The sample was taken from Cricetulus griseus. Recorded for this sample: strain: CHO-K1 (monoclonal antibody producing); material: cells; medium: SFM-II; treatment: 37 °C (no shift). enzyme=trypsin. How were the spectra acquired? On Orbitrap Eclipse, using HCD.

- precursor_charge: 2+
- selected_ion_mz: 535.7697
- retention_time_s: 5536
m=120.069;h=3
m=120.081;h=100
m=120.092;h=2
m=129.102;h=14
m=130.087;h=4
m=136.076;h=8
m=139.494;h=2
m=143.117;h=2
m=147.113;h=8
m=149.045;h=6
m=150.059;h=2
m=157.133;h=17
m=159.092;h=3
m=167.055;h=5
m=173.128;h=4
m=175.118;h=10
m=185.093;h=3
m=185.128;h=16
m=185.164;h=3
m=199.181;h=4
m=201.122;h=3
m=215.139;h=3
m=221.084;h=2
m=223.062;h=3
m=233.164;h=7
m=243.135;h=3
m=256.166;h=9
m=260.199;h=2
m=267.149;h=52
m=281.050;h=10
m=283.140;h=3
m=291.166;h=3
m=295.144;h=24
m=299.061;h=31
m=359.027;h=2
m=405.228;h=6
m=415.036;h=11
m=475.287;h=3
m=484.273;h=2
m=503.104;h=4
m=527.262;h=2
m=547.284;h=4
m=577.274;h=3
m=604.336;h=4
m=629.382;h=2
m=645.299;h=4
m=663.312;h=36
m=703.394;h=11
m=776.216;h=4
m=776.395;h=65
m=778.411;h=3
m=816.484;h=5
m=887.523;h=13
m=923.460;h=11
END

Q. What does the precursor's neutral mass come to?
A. 1069.525 Da [(m/z − 1.00728) × 2].

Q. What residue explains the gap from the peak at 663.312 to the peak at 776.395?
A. The peaks are 113.083 apart, matching leucine or isoleucine (L/I) with residue mass 113.084.

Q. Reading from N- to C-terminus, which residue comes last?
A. Arginine, symbol R.

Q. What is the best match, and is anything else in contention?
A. FFIEEMVR [secure, 98%]

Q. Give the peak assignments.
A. y1 175.118, y3 405.228, y5 663.312, y6 776.395, y7 923.460, b2 295.144, y5-H2O 645.299, a2 267.149, prec-NH3++ 527.262, int. IE-CO 215.139, int. IE 243.135, imm(F) 120.081

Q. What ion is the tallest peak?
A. The ion at m/z 120.081 is imm(F), corresponding to the immonium ion of phenylalanine.

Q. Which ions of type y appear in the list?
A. y1, y3, y5, y6 and y7.

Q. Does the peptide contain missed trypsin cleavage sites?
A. No site was missed.

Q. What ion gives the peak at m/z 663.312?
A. m/z: 663.312 | Ion: y5 | Description: the last 5 residues (EEMVR), charge 1+